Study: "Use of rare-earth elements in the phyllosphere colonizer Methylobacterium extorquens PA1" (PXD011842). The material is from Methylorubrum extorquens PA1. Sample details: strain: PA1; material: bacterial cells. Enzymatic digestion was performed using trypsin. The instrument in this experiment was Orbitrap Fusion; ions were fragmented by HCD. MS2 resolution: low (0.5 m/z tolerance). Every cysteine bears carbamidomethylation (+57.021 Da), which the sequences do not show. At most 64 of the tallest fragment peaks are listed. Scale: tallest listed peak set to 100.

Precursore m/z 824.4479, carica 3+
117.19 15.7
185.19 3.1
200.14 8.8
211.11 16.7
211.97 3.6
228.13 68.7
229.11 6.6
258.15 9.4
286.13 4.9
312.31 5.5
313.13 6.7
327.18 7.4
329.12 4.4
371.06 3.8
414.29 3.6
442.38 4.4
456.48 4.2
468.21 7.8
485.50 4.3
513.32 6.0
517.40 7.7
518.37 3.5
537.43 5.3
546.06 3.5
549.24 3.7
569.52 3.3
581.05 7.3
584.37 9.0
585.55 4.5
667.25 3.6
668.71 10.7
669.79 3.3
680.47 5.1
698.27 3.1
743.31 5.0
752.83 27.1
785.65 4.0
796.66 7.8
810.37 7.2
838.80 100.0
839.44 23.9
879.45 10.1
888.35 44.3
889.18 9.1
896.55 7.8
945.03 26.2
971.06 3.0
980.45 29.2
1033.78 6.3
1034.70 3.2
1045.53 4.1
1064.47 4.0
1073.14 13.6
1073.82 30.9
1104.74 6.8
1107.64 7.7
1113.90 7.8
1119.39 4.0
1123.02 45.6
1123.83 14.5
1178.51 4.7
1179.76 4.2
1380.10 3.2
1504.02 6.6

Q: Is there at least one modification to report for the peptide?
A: Negative.

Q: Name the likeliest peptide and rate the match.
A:
* VQVGEALVGDGNEVAHIDLIIGPR, probability 99%

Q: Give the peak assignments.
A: 200.14: a2; 211.11: b2-NH3; 228.13: b2; 312.31: y3-NH3; 327.18: b3; 329.12: y3; 442.38: y4; 513.32: b5; 517.40: y9++; 537.43: y5-H2O; 584.37: b6; 585.55: b6 isotope; 667.25: y12++; 668.71: y6; 669.79: y6 isotope; 680.47: b7-NH3; 752.83: y14++; 796.66: b8; 838.80: y16++; 888.35: y17++; 896.55: y8; 980.45: y19++; 1033.78: y9; 1034.70: y9 isotope; 1073.14: y21++; 1104.74: y10; 1123.02: y22++; 1504.02: y14